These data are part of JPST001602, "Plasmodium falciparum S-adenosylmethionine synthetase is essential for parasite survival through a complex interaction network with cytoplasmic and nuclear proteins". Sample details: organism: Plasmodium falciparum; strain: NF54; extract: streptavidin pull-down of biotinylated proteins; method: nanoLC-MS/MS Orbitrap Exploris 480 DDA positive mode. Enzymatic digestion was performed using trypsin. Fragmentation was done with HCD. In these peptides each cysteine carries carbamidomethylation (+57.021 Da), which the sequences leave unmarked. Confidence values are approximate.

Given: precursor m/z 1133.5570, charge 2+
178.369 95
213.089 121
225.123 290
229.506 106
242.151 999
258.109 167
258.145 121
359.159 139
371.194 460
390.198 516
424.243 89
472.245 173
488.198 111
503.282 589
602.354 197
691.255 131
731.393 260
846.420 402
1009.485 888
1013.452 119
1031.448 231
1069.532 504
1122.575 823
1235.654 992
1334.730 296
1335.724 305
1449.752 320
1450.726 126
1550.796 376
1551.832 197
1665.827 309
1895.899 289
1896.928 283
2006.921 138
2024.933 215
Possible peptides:
* IQETEDTDVLLYDEVINEK (99%)
Formula: C98H156N22O39 | Intensity explained: 85% | Bond coverage: 15 of 18 | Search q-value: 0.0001 | Stretches of unproven order: I1-Q2, N17-K19
Assigned peaks: b2-NH3 at 225.12 | b2 at 242.15 | QE internal at 258.11 | y2-H2O at 258.15 | QET internal at 359.16 | b3 at 371.19 | y3 at 390.20 | b4 at 472.25 | QETE internal at 488.20 | y4 at 503.28 | y5 at 602.35 | y6 at 731.39 | y7 at 846.42 | y8 at 1009.49 | b9-H2O at 1013.45 | b9 at 1031.45 | y9 at 1122.58 | y10 at 1235.65 | y11 at 1334.73 | y11 iso1 at 1335.72 | y12 at 1449.75 | y13 at 1550.80 | y14 at 1665.83 | y16 at 1895.90 | y17-H2O at 2006.92 | y17 at 2024.93